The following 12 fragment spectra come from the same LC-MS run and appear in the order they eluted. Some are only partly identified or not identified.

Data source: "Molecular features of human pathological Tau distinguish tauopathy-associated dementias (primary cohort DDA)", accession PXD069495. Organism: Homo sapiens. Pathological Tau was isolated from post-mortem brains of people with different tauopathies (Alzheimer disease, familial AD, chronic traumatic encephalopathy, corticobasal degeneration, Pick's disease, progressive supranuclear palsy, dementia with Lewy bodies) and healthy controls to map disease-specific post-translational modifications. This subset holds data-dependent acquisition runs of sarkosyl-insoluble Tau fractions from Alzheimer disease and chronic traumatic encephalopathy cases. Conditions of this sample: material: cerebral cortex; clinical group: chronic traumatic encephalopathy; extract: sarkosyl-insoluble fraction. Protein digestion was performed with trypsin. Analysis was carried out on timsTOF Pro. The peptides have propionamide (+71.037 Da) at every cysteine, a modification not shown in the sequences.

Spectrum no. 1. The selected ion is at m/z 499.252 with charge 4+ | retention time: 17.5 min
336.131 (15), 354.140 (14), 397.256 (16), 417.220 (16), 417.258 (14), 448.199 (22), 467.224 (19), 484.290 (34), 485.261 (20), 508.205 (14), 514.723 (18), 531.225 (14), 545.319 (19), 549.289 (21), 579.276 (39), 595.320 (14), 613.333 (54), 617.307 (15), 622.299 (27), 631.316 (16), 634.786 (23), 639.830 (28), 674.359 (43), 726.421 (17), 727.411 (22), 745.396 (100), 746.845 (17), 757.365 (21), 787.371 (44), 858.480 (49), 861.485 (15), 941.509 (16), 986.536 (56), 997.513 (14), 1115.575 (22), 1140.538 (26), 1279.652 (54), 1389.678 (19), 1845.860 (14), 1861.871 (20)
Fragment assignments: y3 +HLK (397.256); y4 +S (484.290); y6 +LE (726.421); y8 +SQ (941.509); b5 (613.333); b10^2+ (634.786); b5-H2O (595.320); b12-H2O^2+ (746.845)
Sequence: LQDKQEHCSQLESHLK
ID confidence: highly likely, 90%
Modifications: only the fixed ones

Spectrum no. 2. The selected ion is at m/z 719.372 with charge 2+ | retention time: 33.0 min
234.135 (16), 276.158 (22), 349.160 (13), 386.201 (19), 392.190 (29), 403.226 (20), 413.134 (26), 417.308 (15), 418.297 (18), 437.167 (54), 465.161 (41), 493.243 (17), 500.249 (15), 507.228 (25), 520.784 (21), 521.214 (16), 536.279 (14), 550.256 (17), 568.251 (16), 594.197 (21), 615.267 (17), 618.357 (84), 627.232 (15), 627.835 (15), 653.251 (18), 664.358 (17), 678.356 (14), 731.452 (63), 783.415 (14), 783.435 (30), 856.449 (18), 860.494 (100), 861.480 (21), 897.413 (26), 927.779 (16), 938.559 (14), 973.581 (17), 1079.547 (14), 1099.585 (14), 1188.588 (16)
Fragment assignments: y7 (618.357); y8 +I (731.452); y9 +E (860.494); y10 +I (973.581); b4 (465.161)
Sequence: ADDYIEITGAGGKK
ID confidence: highly likely, 90%
Modifications: none

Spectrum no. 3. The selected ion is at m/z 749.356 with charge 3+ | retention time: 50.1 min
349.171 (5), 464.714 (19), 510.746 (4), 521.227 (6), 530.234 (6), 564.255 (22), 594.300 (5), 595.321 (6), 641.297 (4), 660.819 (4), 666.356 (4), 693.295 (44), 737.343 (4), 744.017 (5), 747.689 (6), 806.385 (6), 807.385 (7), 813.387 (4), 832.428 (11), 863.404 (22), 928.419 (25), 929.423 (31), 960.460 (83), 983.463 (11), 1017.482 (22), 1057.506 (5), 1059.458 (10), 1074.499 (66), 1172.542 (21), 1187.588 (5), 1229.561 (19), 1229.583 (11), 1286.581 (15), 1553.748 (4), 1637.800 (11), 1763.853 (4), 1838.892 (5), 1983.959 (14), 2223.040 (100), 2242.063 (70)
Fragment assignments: y2 +CR (349.171); y4 +SQ (564.255); y5 +E (693.295); y6 +I (806.385); y7 +G (863.404); y8 +P (960.460); y9 +G (1017.482); y10 +G (1074.499); y11 +L (1187.588); y11^2+ (594.300); b6 (595.321); b7 +A (666.356); b8 +M[Oxidation] (813.387); b9 +D (928.419); b9^2+ (464.714); b10 +M (1059.458); b10^2+ (530.234); b11 +L (1172.542); b12 +G (1229.561); b13 +G (1286.581); b16 +PGI (1553.748); b10-H2O^2+ (521.227)
Sequence: TAIHTAAM[Oxidation]DMLGGPGIESQCR
ID confidence: almost certain, 99%
Modifications: oxidation on M8

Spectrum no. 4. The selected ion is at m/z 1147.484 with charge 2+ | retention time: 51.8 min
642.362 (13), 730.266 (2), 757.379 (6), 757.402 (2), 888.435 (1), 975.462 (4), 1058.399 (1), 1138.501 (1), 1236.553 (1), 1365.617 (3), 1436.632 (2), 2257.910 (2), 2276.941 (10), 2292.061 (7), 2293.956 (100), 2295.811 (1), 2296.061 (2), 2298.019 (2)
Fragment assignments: y5 (642.362); y6 +D (757.379); y7 +M (888.435); y8 +S (975.462); y10 +NF (1236.553); y11 +E (1365.617); y12 +A (1436.632); b7 (730.266); b10 +QAE (1058.399); precursor-H2O^2+ (1138.501); precursor (2293.956)
Sequence: AENDENGQAENFSMDPQLER
ID confidence: highly likely, 90%
Modifications: none

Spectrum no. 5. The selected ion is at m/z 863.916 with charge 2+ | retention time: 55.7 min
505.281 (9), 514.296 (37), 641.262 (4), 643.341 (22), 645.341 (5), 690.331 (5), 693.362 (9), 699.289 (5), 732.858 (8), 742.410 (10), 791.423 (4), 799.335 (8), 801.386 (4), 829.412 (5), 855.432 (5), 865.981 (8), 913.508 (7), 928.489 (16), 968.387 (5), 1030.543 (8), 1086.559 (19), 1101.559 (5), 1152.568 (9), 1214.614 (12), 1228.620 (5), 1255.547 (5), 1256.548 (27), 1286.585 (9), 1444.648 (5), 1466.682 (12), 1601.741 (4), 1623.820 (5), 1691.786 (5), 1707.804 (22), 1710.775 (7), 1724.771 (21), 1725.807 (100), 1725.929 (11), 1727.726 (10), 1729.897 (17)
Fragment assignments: y4 (514.296); y5 +E (643.341); y6 +V (742.410); y7 +W (928.489); y9 +GT (1086.559); y10 +Q (1214.614); b5 (641.262); b7 +GT (799.335); b8-NH3 (968.387)
Sequence: TYTM[Oxidation]QGTWVEPELR
ID confidence: highly likely, 90%
Modifications: oxidation on M4

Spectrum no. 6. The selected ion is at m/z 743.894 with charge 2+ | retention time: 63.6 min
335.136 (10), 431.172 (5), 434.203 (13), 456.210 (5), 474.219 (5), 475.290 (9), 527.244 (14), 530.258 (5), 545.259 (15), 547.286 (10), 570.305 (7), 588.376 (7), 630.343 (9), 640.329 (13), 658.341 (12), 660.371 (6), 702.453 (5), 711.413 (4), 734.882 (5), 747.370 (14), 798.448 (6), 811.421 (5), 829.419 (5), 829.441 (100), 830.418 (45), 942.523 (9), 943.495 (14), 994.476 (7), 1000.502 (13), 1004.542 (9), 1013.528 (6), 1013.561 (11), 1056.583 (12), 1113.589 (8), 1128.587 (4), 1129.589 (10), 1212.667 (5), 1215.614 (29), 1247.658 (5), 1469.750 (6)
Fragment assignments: y7 (829.441); y8 +L (942.523); y9 +A (1013.561); y10 +D (1128.587); y11 +S (1215.614); b5 (474.219); b6 +A (545.259); b7 +L (658.341); b5-H2O (456.210); b6-H2O (527.244); b7-H2O (640.329); a7 (630.343); precursor-H2O^2+ (734.882)
Sequence: TGISDALPSEEVLR
ID confidence: highly likely, 90%
Modifications: none

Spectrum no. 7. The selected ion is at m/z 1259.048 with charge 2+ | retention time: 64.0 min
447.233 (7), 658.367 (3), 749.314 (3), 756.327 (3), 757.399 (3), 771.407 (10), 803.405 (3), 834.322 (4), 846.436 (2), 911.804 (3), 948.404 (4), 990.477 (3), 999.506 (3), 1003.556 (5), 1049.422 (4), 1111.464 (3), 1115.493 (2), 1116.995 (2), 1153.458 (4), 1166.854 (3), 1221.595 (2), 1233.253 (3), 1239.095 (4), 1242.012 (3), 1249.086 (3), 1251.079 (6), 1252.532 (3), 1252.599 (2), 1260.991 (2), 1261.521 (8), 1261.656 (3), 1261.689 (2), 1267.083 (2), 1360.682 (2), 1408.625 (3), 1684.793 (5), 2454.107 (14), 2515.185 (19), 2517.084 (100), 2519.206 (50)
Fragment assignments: y4 (447.233); y7 +NPI (771.407); y9 +VE (999.506); b7 (834.322); y16-H2O^2+ (948.404); precursor (2517.084)
Sequence: VLM[Oxidation]EDDDLYSCM[Oxidation]VENPISQGR
ID confidence: about even, 60%

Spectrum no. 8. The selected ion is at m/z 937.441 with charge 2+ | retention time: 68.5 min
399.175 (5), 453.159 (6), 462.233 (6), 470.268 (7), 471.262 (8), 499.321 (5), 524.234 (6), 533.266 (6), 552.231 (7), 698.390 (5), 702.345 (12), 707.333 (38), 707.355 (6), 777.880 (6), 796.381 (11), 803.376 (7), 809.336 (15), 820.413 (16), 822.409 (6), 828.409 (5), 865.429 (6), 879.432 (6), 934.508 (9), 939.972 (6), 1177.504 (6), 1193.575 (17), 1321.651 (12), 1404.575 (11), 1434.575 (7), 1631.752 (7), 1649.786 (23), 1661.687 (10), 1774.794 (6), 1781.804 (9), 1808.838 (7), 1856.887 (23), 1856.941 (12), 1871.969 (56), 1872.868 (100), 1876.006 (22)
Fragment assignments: y4 (462.233); y5 +A (533.266); y7 +SS (707.333); y8 +L (820.413); y11 +EMI (1193.575); y12 +Q (1321.651); b4 (453.159); b5 +V (552.231); b7 +QE (809.336); y8-NH3 (803.376); y13-NH3^2+ (702.345); a5 (524.234); precursor (1872.868)
Sequence: YSSDVQEMILSSATADR picked at isotope +1
ID confidence: highly likely, 90%
Modifications: none

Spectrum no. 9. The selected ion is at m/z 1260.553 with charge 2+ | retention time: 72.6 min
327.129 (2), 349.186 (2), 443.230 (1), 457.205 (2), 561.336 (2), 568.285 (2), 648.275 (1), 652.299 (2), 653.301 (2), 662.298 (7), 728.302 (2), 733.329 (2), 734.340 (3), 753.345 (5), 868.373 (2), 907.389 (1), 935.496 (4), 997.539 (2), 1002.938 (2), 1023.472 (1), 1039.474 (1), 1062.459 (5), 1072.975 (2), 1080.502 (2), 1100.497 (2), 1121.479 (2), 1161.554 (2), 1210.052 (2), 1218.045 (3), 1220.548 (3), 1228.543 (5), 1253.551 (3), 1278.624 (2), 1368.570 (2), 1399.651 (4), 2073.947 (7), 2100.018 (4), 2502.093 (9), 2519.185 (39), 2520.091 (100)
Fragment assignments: y6 (662.298); y7 +A (733.329); y10 +SNQ (1062.459); y12 +GT (1220.548); y19^2+ (1072.975); b5 (652.299); b6 +T (753.345); b7 +D (868.373); precursor-CH4SO^2+ (1228.543); precursor (2520.091)
Sequence: M[Oxidation]VEYLTDWVM[Oxidation]GTSNQAADDDVK
ID confidence: highly likely, 90%
Modifications: oxidation on M1 and oxidation on M10

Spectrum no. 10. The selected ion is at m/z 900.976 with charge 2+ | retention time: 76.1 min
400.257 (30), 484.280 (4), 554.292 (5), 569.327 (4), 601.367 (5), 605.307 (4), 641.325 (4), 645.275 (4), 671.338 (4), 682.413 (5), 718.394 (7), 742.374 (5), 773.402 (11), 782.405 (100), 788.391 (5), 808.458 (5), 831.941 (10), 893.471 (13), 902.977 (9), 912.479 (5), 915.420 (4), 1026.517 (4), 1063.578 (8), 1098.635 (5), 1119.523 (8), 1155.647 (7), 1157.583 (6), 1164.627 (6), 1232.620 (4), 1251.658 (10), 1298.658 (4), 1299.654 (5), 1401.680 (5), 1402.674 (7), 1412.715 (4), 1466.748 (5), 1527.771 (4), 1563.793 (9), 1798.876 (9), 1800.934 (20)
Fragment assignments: y4 (400.257); y11 (1119.523); y12 +L (1232.620); b6 (569.327); b7 +L (682.413); b14 (1401.680); precursor (1800.934); b14 M+1 (1402.674)
Sequence: ILGLGDLGCNGM[Oxidation]GIPVGK
ID confidence: about even, 60%

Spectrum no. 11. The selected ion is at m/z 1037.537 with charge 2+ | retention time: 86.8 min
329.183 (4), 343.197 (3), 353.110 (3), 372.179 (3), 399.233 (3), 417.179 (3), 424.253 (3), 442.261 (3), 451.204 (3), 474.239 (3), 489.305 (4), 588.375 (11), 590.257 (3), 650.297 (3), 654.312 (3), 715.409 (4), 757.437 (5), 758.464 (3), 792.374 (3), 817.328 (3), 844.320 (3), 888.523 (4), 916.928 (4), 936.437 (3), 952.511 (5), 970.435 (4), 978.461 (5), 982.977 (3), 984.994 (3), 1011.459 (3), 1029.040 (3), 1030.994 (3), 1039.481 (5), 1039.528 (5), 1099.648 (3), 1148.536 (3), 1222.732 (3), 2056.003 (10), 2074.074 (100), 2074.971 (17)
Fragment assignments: y4 (489.305); y5 +V (588.375); b4 (329.183); b5 +I (442.261); b5-H2O (424.253); b7-H2O (654.312); precursor-NH3^2+ (1029.040); precursor (2074.074)
Sequence: LGGTIDDCELVEGLVLTQK
ID confidence: highly likely, 90%
Modifications: only the fixed ones

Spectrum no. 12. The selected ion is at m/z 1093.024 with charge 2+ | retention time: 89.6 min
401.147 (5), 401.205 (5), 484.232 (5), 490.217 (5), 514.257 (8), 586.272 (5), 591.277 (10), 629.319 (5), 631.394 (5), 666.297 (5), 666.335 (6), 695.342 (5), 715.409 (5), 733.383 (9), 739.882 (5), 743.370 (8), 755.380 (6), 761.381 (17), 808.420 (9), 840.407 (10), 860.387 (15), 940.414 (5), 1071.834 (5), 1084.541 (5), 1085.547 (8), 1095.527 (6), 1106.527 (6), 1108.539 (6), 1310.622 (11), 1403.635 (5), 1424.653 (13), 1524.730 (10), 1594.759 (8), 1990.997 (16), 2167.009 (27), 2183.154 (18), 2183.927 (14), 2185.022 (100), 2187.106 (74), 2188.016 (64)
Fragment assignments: y10 (1106.527); y12 +GF (1310.622); y13 +N (1424.653); y15 +AV (1594.759); b6 (591.277); b8 +AV (761.381); b8-H2O (743.370); a8 (733.383); precursor (2185.022)
Sequence: GDSALFAVNGFNM[Oxidation]LINGGSER
ID confidence: about even, 60%